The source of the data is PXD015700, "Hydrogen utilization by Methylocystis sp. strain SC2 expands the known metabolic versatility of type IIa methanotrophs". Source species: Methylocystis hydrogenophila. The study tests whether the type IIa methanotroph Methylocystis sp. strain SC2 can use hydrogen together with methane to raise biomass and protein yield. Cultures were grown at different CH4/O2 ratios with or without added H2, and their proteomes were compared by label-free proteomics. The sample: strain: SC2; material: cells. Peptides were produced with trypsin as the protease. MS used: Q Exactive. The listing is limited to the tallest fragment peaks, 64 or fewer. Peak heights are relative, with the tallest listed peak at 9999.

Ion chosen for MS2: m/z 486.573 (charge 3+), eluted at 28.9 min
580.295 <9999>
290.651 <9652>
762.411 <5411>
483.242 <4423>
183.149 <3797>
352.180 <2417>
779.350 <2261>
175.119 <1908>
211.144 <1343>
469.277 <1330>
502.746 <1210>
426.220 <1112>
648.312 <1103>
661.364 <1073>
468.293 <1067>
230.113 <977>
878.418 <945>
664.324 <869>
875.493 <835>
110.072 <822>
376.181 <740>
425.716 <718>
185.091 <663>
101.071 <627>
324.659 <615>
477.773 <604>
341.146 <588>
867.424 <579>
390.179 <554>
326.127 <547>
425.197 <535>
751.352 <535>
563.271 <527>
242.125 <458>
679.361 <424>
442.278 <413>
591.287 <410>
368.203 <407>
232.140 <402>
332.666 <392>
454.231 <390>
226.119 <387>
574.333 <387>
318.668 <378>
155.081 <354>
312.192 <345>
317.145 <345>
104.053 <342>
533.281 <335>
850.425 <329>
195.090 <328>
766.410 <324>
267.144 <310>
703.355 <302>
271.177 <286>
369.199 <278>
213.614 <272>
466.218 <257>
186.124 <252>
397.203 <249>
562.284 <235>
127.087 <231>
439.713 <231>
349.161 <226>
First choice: DPQIHGMVPGGHGR 0.99
Calculated mass: 1456.6994 Da; Cleavages seen: 11 of 13; Source protein: Uncharacterized protein (F7D13_18110, A0ABX6ENS6); Precursor neutral mass: 1456.697 Da; Peptide ends: one end was not made by the enzyme
What each peak is:
  175.119 y1
  232.140 y2
  369.199 y3
  426.220 y4
  213.614 y4++
  483.242 y5
  242.125 y5++
  580.295 y6
  290.651 y6++
  679.361 y7
  867.424 y9
  502.746 y10++
  341.146 b3
  454.231 b4
  591.287 b5
  648.312 b6
  324.659 b6++
  779.350 b7
  390.179 b7++
  878.418 b8
  439.713 b8++
  466.218 y5-NH3
  563.271 y6-NH3
  185.091 a2
  751.352 a7
  850.425 a8
  127.087 PG-CO internal
  155.081 PG internal
  195.090 HG internal
  226.119 PQ internal
  326.127 HGM internal
  349.161 PGGH internal
  425.197 HGMV internal
  533.281 PQIHG internal
  664.324 PQIHGM internal
  101.071 imm. Q
  104.053 imm. M
  110.072 imm. H